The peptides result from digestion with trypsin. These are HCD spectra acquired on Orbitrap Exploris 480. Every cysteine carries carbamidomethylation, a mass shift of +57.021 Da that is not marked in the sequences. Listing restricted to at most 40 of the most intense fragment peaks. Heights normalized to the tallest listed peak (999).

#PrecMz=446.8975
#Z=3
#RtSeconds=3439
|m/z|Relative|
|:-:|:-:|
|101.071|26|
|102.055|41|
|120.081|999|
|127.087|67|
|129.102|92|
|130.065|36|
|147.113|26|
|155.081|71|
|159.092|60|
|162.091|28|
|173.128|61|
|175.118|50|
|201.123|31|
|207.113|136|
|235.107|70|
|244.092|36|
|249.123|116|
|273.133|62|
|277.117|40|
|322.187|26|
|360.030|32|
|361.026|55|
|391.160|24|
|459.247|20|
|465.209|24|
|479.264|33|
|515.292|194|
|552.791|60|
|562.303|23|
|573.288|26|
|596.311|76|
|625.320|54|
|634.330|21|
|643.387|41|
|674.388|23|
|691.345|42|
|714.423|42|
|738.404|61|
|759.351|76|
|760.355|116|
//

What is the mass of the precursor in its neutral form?
1337.671 Da = 3 × (m/z − 1.00728).

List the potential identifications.
FSFDQAKPVGSR
Chance of being right: 99%
Runners-up: -

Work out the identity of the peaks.
Imm-Q = 101.071, Imm-F = 120.081, y1 = 175.118, a2 = 207.113, b2 = 235.107, int DQ = 244.092, y5 = 515.292, y10 2+ = 552.791, y11 2+ = 596.311, y6 = 643.387, y7 = 714.423
Looks chimeric with: FENWGENHFR, 3+, precursor 445.87. Ions: b2 = 277.117, y2 = 322.187, b3 = 391.160, y3 = 459.247, y4 = 573.288, y6 = 759.351